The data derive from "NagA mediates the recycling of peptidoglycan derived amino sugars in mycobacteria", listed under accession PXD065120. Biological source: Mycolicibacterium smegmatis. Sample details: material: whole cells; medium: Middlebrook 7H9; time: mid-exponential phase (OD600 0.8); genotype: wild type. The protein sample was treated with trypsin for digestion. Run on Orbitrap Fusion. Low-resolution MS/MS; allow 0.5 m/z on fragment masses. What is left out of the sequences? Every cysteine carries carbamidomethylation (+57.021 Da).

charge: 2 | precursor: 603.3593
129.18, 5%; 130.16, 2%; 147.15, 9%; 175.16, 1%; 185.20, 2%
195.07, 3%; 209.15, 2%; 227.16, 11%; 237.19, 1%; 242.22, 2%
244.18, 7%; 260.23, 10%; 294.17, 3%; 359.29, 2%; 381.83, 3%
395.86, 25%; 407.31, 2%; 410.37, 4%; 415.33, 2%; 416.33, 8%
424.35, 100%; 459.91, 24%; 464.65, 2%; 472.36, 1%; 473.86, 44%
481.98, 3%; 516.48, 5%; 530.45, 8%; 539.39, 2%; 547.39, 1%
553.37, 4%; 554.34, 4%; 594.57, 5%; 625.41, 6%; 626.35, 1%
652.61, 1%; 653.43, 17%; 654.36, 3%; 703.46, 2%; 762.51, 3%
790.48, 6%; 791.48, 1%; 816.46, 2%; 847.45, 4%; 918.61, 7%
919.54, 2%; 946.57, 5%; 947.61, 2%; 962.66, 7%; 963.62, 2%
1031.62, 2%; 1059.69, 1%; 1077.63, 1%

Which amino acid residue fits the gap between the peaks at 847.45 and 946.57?
They sit 99.12 apart, and that matches valine (V) (residue mass 99.07).

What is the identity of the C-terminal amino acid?
Residue: lysine (K).

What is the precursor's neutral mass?
Neutral mass: 1204.704 Da; formula: (m/z − 1.00728) × 2.

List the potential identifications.
- SRPAAAVHGVIK (99%)

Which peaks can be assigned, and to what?
y1	147.15
y2	260.23
y3	359.29
y4	416.33
y5	553.37
y10	962.66
y10++	481.98
b2	244.18
b6	554.34
b7	653.43
b8	790.48
b8++	395.86
b9	847.45
b9++	424.35
b10	946.57
b10++	473.86
b11	1059.69
b11++	530.45
y1-H2O	129.18
b2-NH3	227.16
a7	625.41
a8	762.51
a10	918.61
precursor-H2O++	594.57
b7 isotope	654.36
b8 isotope	791.48
b10 isotope	947.61
y10 isotope	963.62

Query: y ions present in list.
y1, y2, y3, y4, y5 and y10.

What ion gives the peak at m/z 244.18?
The signal at m/z 244.18 is annotated b2: the first 2 residues (SR), charge 1+.

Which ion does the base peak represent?
That peak, m/z 424.35, is b9++: the first 9 residues (SRPAAAVHG), charge 2+.

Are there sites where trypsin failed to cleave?
No.